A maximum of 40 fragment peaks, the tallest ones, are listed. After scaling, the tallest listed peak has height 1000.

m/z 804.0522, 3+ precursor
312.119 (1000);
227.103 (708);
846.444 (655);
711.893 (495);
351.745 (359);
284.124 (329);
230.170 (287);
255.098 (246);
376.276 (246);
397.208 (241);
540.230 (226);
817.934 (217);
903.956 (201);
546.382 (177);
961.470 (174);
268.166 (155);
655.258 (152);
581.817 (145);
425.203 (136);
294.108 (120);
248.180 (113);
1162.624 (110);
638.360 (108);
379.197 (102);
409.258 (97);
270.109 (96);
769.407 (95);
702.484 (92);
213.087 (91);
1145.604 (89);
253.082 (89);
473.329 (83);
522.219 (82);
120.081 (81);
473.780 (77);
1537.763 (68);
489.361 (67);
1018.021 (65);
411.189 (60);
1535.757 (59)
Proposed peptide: (+42.01)-M(+15.99)EGLDDGPDFLSEEDRGLK(+229.16)
Estimated probability: 90%
PTMs: acetylation on the N-terminus, oxidation on M1 and a TMT 6/10/11-plex tag on K19; Chemical formula: C99[13C]4H161N24[15N]O39S; Precursor error: +5.8 ppm; Intensity explained: 72%; Species: Homo sapiens
Peak labels:
312.119: b3-CH4SO
846.444: y13(2+)
711.893: y10(2+)
351.745: y4(2+)
230.170: cleaved tag
255.098: b2-CH4SO
376.276: y1
540.230: b5-CH4SO
817.934: y12(2+)
903.956: y14(2+)
546.382: y3
961.470: y15(2+)
655.258: b6-CH4SO
581.817: y8(2+)
425.203: b4-CH4SO
1162.624: y8
638.360: y9(2+)
409.258: y5(2+)
270.109: int. DGP
769.407: y11(2+)
702.484: y4
213.087: int. PD
1145.604: y8-NH3
120.081: imm. F
473.780: y6(2+)
489.361: y2
1018.021: y16(2+)

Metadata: The sample was sourced from Homo sapiens. Sample conditions: material: lung tissue; clinical group: never-smoker lung adenocarcinoma without EGFR or ALK alteration; extract: tryptic peptides, high-pH reversed-phase fraction, global proteome; fraction: 2. Cleaved with trypsin. Instrument: Q Exactive (fragmentation by HCD).